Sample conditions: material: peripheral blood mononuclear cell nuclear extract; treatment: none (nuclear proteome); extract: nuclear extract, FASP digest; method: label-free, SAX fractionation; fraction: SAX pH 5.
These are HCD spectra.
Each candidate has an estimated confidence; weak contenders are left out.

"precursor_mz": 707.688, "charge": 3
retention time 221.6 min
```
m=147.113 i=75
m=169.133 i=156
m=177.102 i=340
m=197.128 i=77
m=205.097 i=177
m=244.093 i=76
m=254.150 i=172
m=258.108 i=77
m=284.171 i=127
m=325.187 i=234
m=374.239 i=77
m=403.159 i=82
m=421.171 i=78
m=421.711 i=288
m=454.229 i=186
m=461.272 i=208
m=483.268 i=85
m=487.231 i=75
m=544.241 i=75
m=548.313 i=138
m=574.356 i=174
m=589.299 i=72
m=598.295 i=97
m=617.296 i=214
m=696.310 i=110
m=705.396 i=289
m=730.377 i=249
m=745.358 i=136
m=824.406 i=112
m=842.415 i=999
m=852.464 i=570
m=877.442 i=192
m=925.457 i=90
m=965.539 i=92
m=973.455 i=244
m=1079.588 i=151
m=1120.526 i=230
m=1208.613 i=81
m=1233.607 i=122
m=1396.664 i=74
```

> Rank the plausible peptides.
* ASLPVQEYLFMPFDQAHK (very high)

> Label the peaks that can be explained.
147.113 y1 | 169.133 internal PV-CO | 197.128 internal PV | 244.093 internal DQ | 254.150 b3-H2O | 258.108 internal QE | 284.171 y2 | 325.187 internal PVQ | 403.159 internal QEY-H2O | 421.171 internal QEY | 421.711 y7^2 | 454.229 internal PVQE | 483.268 y4 | 487.231 y8^2 | 598.295 y5 | 617.296 internal PVQEY | 696.310 internal PFDQAH | 730.377 internal PVQEYL | 745.358 y6 | 824.406 y7-H2O | 842.415 y7 | 925.457 y15^2 | 973.455 y8 | 1120.526 y9 | 1233.607 y10 | 1396.664 y11

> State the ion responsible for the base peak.
Ion: y7. m/z: 842.415. Corresponds to the last 7 residues (PFDQAHK), charge 1+.

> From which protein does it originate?
THO complex subunit 5 (THOC5, Q13769), residues 239 to 256.

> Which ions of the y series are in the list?
y1, y2, y4, y5, y6, y7, y8, y9, y10, y11 and y15.